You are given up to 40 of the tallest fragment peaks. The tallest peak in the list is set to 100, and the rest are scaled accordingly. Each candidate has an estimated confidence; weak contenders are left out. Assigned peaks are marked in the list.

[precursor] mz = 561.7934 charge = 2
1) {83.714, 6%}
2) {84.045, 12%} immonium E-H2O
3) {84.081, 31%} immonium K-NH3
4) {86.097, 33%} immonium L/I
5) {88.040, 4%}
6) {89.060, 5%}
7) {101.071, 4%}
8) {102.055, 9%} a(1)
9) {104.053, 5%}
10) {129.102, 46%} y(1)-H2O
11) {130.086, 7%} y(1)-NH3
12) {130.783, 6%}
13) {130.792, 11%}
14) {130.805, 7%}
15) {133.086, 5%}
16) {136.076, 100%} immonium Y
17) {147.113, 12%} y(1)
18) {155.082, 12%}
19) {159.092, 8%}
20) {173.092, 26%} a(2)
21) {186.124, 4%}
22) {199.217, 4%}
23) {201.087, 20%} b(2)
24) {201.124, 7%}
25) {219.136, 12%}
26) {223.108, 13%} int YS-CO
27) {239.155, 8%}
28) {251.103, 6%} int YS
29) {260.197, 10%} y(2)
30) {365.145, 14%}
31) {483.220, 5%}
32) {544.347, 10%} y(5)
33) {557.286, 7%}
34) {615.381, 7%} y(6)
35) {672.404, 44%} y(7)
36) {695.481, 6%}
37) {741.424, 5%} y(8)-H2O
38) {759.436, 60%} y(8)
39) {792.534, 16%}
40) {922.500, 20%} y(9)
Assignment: EAYSGANGILK, secure
Modifications: none
Theoretical neutral mass: 1121.5717 Da
Precursor error: +0.5 ppm
Intensity explained: 75%
Cleavages seen: 7 of 10

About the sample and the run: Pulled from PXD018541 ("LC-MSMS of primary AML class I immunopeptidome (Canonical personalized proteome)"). Taxon: Homo sapiens. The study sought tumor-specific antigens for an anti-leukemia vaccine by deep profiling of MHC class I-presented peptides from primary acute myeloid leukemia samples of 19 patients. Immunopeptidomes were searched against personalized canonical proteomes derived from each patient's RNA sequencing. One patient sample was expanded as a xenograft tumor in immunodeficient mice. The peptides were measured without protease digestion. Instrument: Q Exactive HF.